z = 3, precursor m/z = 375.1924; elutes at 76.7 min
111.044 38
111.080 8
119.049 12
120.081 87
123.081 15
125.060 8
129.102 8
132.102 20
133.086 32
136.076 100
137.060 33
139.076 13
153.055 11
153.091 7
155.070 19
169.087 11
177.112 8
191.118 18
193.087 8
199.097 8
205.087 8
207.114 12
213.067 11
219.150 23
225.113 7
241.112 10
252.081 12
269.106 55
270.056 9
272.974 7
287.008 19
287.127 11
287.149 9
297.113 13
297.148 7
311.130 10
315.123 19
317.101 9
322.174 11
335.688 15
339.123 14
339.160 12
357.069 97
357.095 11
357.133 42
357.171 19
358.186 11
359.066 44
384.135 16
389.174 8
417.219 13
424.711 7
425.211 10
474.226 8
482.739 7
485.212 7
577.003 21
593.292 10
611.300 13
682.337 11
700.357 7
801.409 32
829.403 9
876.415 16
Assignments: 132.10 y1, 269.11 b2, 384.14 b3, 611.30 b5, 829.40 b7, 593.29 b5-H2O, 297.15 b5-H2O++, 241.11 a2, 801.41 a7, 120.08 imm(F), 136.08 imm(Y)
Candidates, best first: {"MHDKVFAYI": 0.99}
Mass error: +1.9 ppm | Organism: Homo sapiens | Neutral mass: 1122.555 Da | Order taken from the database: M1-H2, K4-V5, F6-A7

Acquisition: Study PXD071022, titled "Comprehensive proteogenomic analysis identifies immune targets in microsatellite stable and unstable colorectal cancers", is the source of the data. Source species: Homo sapiens. Experimental condition: material: primary tumor tissue (colon); clinical group: colorectal adenocarcinoma; extract: HLA class I peptides (W6/32 immunoprecipitation). The peptides were measured without protease digestion. Instrument | Orbitrap Ascend.